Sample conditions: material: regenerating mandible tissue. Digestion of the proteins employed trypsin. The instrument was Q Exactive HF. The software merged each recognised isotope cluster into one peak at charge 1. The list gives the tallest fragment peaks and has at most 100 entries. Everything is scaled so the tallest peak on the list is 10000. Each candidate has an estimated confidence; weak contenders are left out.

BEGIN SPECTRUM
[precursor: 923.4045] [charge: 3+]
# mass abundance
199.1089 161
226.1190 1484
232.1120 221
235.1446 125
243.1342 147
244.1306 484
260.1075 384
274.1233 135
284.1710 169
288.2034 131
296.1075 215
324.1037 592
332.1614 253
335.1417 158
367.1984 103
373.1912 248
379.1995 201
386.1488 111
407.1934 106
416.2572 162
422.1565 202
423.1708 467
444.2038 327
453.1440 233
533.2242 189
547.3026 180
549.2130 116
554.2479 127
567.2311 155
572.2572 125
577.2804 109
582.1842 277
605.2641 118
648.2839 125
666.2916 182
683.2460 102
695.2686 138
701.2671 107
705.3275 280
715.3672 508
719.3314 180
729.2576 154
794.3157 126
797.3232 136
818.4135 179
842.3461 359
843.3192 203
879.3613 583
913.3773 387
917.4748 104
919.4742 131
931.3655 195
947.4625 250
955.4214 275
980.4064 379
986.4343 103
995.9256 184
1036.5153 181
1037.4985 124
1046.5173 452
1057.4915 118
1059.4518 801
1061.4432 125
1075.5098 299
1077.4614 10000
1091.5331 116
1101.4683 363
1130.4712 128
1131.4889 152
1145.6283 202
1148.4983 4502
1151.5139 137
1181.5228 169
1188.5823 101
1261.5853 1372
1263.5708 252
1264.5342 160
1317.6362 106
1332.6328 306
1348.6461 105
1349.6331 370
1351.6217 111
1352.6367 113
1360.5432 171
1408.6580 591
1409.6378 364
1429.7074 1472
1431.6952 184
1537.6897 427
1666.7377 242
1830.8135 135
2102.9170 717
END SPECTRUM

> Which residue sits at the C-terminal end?
K = lysine.

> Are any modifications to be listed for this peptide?
Yes. Mods: carbamidomethylation on C5, carbamidomethylation on C8, carbamidomethylation on C17 and carbamidomethylation on C20.

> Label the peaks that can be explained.
y2 +HK (284.17); y3 +C(cam) (444.20); y4 +Q (572.26); y5 +F (719.33); y6 +C(cam) (879.36); y7 +T (980.41); y8 +P (1077.46); y9 +A (1148.50); y10 +L (1261.59); y11 +F (1408.66); y12 +E (1537.69); y13 +E (1666.74); y16 +LC(cam)Y (2102.92); y18++ +C(cam)V (1181.52); b3 +GSV (244.13); b4 +Y (407.19); b5 +C(cam) (567.23); b6 +V (666.29); b11 (1360.54); y4-H2O (554.25); y8-H2O (1059.45); b3-H2O (226.12); b5-H2O (549.21); b6-H2O (648.28); a4 (379.20); int PT (199.11); int C(cam)V-CO (232.11); int C(cam)V (260.11); int LC(cam) (274.12); int YC(cam)-CO (296.11); int YC(cam) (324.10); int C(cam)VL (373.19); int YEE (422.16); int VYC(cam) (423.17); int C(cam)YE (453.14); int C(cam)VLC(cam) (533.22); int C(cam)YEE (582.18)

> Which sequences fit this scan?
* GSVYC(cam)VLC(cam)YEEFLAPTC(cam)FQC(cam)HK (confident, 99%)

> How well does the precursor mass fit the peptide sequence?
Expected m/z 923.4040; deviation +0.5 ppm.